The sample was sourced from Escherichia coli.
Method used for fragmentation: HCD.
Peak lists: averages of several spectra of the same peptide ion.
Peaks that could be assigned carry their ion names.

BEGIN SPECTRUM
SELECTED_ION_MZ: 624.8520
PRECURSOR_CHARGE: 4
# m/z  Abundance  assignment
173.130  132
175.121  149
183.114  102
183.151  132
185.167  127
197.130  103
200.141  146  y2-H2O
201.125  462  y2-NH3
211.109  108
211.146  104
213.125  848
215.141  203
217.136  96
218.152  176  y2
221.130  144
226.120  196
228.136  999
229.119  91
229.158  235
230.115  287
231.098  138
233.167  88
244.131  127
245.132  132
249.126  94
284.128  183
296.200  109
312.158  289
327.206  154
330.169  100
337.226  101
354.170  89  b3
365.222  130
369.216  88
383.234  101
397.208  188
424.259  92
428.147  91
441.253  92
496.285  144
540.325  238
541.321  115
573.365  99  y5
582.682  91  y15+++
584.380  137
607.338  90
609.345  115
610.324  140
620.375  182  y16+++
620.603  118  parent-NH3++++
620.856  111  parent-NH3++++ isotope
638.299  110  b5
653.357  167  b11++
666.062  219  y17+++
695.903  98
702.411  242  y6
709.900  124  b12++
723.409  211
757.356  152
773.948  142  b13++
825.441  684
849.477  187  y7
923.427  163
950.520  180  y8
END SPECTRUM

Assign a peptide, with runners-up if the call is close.
Q[-17.0265]ELFHLIRVEGIKTFEELLAK (almost certain)

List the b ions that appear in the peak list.
b3, b5, b11, b12 and b13.

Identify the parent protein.
Nitrite reductase (NADH) large subunit (nirB, P08201), residues 494 to 514.

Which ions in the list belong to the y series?
y2, y5, y6, y7, y8, y15, y16 and y17.